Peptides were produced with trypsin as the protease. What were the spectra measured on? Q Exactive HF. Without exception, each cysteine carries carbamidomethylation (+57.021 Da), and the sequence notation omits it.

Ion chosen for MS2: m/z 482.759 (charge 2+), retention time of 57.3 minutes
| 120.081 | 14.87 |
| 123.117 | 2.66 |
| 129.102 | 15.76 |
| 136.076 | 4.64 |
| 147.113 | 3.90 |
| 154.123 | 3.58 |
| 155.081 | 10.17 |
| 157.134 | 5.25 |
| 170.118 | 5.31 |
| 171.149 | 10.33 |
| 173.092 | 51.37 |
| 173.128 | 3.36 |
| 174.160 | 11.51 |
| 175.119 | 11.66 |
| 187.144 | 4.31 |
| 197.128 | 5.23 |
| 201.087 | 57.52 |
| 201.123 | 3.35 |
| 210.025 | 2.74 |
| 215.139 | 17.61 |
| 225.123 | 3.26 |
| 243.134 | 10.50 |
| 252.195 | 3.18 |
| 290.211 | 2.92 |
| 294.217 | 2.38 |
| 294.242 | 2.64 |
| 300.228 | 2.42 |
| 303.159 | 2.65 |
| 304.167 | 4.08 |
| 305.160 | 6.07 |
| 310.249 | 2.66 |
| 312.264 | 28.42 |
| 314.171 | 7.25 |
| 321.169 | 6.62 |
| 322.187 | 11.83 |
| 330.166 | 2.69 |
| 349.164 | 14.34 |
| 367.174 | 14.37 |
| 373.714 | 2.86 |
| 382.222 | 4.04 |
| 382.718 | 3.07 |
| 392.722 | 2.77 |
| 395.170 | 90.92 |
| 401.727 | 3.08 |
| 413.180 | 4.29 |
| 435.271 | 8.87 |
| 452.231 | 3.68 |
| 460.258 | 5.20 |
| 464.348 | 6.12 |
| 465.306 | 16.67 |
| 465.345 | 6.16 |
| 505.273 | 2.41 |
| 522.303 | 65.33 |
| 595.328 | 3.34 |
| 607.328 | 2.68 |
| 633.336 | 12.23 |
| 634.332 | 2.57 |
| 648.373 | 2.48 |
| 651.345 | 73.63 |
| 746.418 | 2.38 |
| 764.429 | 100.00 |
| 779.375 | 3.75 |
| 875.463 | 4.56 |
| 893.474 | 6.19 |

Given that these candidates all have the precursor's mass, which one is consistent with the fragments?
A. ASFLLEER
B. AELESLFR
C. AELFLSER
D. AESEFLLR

B; AELESLFR.

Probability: 99%
Ion assignments: 764.43 = y6, 651.35 = y5, 522.30 = y4, 201.09 = b2, 173.09 = a2, 215.14 = int. EL-CO, 120.08 = immonium F, 633.34 = y5-H2O, 322.19 = y2, 175.12 = y1, 243.13 = int. EL, 435.27 = y3, 314.17 = b3, 893.47 = y7, 305.16 = y2-NH3, 875.46 = y7-H2O, 173.13 = int. SL-CO, 201.12 = int. SL, 225.12 = int. EL-H2O, 382.72 = y6^2, 373.71 = y6-H2O^2, 330.17 = int. LES, 505.27 = y4-NH3, 746.42 = y6-H2O